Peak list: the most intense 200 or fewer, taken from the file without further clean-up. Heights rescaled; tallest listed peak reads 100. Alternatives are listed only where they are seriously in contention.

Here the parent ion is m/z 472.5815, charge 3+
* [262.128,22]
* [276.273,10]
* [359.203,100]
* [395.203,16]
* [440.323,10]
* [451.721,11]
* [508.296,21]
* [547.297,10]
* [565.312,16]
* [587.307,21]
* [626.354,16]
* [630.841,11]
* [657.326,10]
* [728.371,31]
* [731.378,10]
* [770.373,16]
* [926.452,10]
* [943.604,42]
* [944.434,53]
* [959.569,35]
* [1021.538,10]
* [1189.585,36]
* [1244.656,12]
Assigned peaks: 359.20 y3 | 587.31 y5 | 1021.54 y9 | 395.20 b4 | 508.30 b5 | 565.31 b6 | 728.37 b7 | 944.43 b9 | 547.30 b6-18 | 926.45 b9-18
Best candidate: GVTHIGYTDIPSR
How sure: 0.99
Modifications: none | Elemental formula: C62H98N18O20 | Error: +1.5 ppm | Matched intensity: 54% | Bond coverage: 7 of 12 | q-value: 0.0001 | Taxon: Xenopus laevis | Observed mass: 1414.723 Da

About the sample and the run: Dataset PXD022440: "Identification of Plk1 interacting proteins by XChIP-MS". The sample is from Xenopus laevis. Conditions of this sample: material: chromatin immunoprecipitate from sperm nuclei replicated in egg extract; extract: formaldehyde cross-linked chromatin immunoprecipitation, in-gel tryptic digest. For digestion, trypsin was used. Mass spectrometer: TripleTOF 4600.